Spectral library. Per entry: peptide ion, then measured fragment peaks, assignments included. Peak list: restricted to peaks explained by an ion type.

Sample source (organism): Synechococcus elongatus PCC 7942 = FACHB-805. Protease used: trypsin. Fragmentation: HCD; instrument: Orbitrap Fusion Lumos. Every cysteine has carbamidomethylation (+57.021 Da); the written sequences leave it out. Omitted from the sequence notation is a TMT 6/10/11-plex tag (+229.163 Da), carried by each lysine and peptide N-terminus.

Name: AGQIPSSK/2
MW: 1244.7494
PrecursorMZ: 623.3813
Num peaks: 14
230.171 100 tag ion
273.213 18 a1
301.208 35 b1
358.229 11 b2
376.276 11 y1
458.293 12 a3
463.309 8 y2
486.288 53 b3
550.339 6 y3
571.377 21 a4
599.372 38 b4
647.393 83 y4
760.476 9 y5
945.556 11 y7
Confidence: very strong

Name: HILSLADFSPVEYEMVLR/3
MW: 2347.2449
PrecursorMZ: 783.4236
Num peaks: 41
110.071 10 H immonium
120.081 100 F immonium
136.076 18 Y immonium
157.097 7 int SP-CO
169.134 42 int PV-CO
173.129 13 int LS-CO
175.119 28 y1
185.092 11 int SP
197.129 23 int PV
201.124 16 int LS
230.171 39 tag ion
235.108 17 int FS
288.203 7 y2
293.113 7 int EY
297.203 9 b3++
326.172 19 int PVE
331.714 28 b4-H2O++
340.719 36 b4++
367.230 46 b1
387.187 7 int SLAD
388.256 9 b5-H2O++
397.261 8 b5++
432.780 9 b6++
480.314 49 b2
490.293 35 b7++
518.312 12 y4
593.398 36 b3
647.355 12 y5
662.419 17 b4-H2O
680.430 50 b4
793.516 15 b5
810.419 31 y6
864.551 11 b6
939.463 42 y7
979.579 52 b7
1038.530 27 y8
1126.653 9 b8
1135.583 82 y9
1195.666 8 b9-H2O
1213.679 9 b9
1222.613 22 y10
Confidence: very strong

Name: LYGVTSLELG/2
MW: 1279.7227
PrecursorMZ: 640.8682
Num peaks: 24
136.076 48 Y immonium
173.128 21 int VT-CO
189.123 43 y2
201.123 16 int VT
215.139 24 int LE-CO
225.124 14 int LE-H2O
230.170 76 tag ion
243.134 20 int LE
315.260 11 a1
343.254 29 b1
506.317 19 b2
563.339 86 b3
634.413 18 a4
662.408 71 b4
745.445 26 b5-H2O
763.455 53 b5
822.491 14 a6
832.477 67 b6-H2O
850.487 100 b6
935.580 12 a7
945.561 12 b7-H2O
963.571 29 b7
1064.620 9 a8
1092.614 44 b8
Confidence: very strong

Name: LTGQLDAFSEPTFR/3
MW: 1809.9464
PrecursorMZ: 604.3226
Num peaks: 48
120.081 99 F immonium
158.093 4 y1-NH3
159.076 5 int TG
171.113 4 int PT-CO
175.119 20 y1
181.097 4 int PT-H2O
186.087 5 int GQ
187.071 4 int DA
189.087 4 int SE-CO
191.118 7 int AF-CO
199.108 7 int PT
207.113 4 int FS-CO
217.082 4 int SE
217.097 4 int FS-H2O
219.113 3 int AF
221.128 3 int TF-CO
229.118 18 int LD
230.170 10 tag ion
235.108 3 int FS
249.123 3 int TF
260.648 7 y4++
305.161 10 y2-NH3
315.259 5 a1
322.188 5 y2
343.254 15 b1
406.209 5 y3-NH3
423.235 6 y3
444.302 20 b2
501.324 38 b3
502.278 3 y4-H2O
503.261 18 y4-NH3
520.288 73 y4
601.387 23 a4
629.382 100 b4
631.319 3 y5-H2O
649.330 17 y5
714.472 3 a5
718.352 5 y6-H2O
725.440 5 b5-NH3
736.363 63 y6
742.466 9 b5
840.467 4 b6-NH3
857.493 49 b6
883.431 32 y7
900.536 3 a7
928.530 19 b7
954.468 16 y8
1069.495 16 y9
Confidence: very strong